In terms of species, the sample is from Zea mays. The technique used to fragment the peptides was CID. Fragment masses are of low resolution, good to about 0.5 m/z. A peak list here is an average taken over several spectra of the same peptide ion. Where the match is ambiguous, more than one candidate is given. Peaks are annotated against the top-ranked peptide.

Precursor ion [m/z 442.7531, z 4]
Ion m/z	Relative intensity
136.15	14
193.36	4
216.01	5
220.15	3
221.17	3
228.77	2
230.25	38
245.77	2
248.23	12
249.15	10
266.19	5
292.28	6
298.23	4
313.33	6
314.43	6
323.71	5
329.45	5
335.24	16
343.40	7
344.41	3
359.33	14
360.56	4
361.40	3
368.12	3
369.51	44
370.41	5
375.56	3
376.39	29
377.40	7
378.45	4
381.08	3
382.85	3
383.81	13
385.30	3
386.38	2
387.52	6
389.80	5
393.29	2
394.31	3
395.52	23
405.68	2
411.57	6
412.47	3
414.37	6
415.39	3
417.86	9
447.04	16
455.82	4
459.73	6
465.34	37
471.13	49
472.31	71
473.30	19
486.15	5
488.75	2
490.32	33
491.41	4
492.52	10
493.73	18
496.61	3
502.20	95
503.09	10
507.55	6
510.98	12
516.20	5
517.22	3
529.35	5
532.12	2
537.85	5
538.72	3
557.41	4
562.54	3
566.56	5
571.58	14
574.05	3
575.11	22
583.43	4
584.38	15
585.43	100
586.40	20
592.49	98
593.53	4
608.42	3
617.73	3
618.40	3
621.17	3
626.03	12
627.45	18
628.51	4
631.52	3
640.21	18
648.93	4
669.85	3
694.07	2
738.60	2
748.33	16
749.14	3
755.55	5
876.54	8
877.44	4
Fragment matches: 136.15 (imm Y); 359.33 (b1 or y1-NH3); 376.39 (y1); 377.40 (y1 M+1); 395.52 (y7³⁺); 447.04 (y5²⁺); 465.34 (b9³⁺); 472.31 (b2); 490.32 (y2); 491.41 (y2 M+1); 510.98 (y6²⁺); 557.41 (a3); 571.58 (b7²⁺); 585.43 (b3); 586.40 (b3 M+1); 592.49 (y7²⁺); 627.45 (y3); 628.51 (y3 M+1); 648.93 (y8²⁺); 755.55 (y4); 876.54 (b5); 877.44 (b5 M+1)
Peptide: (tmt)-ELLYQHQHNK(tmt)
Chance of being right: 0.99
Modifications: a TMT 6/10/11-plex tag on the N-terminus and a TMT 6/10/11-plex tag on K10 | Calculated mass: 1766.9833 Da | Cleavages seen: 8 of 9 | Residues whose order the peaks leave open: E1-L2